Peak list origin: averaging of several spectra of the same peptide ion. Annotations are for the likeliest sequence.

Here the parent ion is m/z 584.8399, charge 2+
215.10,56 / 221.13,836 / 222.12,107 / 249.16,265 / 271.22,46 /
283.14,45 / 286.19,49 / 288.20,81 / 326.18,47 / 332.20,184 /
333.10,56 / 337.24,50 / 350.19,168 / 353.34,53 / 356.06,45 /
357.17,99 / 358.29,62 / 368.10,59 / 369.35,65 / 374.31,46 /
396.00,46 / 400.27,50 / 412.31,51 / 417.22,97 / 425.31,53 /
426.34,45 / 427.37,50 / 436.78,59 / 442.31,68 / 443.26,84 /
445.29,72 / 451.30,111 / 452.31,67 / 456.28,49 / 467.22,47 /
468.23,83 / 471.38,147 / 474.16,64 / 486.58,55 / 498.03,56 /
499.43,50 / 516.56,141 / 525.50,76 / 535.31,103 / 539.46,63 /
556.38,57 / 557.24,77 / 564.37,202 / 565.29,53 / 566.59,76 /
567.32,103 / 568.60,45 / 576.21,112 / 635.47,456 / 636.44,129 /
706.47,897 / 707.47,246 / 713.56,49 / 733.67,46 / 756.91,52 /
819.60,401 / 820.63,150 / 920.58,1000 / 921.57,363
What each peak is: 221.13 = a2; 249.16 = b2; 271.22 = y2-NH3; 288.20 = y2; 332.20 = b3-H2O; 350.19 = b3; 445.29 = b4-H2O; 451.30 = y3; 564.37 = y4; 565.29 = y4 iso1; 635.47 = y5; 636.44 = y5 iso1; 706.47 = y6; 707.47 = y6 iso1; 819.60 = y7; 820.63 = y7 iso1; 920.58 = y8; 921.57 = y8 iso1
Best candidate: TFTIAALYLR
Reliability: firm, 99%
Not ruled out: none found
Mods: none | Molecular formula: C56H89N13O14 | Calculated mass: 1167.6652 Da | Source protein: RecBCD enzyme subunit RecB (recB, P08394) | Location: 30-39 | Protein's organism: Escherichia coli | Order not shown by the fragments: T1-F2, L9-R10

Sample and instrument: The biological material was derived from Escherichia coli. Fragmented using HCD. Expect fragment mass errors of up to 0.5 m/z.